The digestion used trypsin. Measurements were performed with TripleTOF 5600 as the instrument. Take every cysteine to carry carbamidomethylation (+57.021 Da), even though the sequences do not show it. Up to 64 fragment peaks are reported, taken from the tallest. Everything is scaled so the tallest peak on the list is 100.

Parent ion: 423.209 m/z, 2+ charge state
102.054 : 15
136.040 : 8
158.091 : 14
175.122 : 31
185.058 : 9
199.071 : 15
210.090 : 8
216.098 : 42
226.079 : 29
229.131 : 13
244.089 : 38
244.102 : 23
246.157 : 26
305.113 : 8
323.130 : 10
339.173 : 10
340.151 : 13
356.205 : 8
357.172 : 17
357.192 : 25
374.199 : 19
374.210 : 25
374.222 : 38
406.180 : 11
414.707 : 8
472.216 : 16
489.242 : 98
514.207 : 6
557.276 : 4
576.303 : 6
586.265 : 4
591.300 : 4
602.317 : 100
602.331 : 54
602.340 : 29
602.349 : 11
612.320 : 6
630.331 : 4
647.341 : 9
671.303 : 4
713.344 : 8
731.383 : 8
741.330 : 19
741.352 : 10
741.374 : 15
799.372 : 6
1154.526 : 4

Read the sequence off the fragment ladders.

From precursor m/z 423.209 and charge 2+, the neutral mass comes to 844.403 Da.

From a start of water plus a proton (19.018), the y ions read from the C-terminal end:
y1 175.122: +156.104 = R
y2 246.157: +71.035 = A
y3 374.210: +128.053 = Q
y4 489.242: +115.032 = D
y5 602.331: +113.089 = L/I
Step from the final y ion to the whole peptide (MH+): 243.08 = maybe D + Q, or E + N; order not shown

b series, reading in from the N-terminus, initial value a proton (1.007):
b2 244.089: +243.082 = maybe D + Q, or E + N, or G + W; order not shown
b3 357.172: +113.083 = L/I
b ion 671.303: +314.131 = maybe Q + W; order not shown
Remainder from the last b ion to MH+ minus water: 156.10 = R

The steps fix [243.082 Da]LDQAR, where a mass stands for residues that they leave open. Each L may be isoleucine.

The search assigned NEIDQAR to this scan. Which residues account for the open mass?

Gap 243.082 -> NE (243.086)
The peptide's calculated mass is 844.404 Da.

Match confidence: confident, 99%
Peak assignments: y4 (489.24), y5 (602.33), a2 (216.10), b2 (244.09), y1 (175.12), b2-H2O (226.08), y2 (246.16), y3 (374.21), y3-NH3 (357.19), b3 (357.17), y4-NH3 (472.22), Imm-E (102.05), y1-NH3 (158.09), y2-NH3 (229.13), b3-NH3 (340.15), b3-H2O (339.17), y3-H2O (356.21), y6-H2O (713.34), b6 (671.30)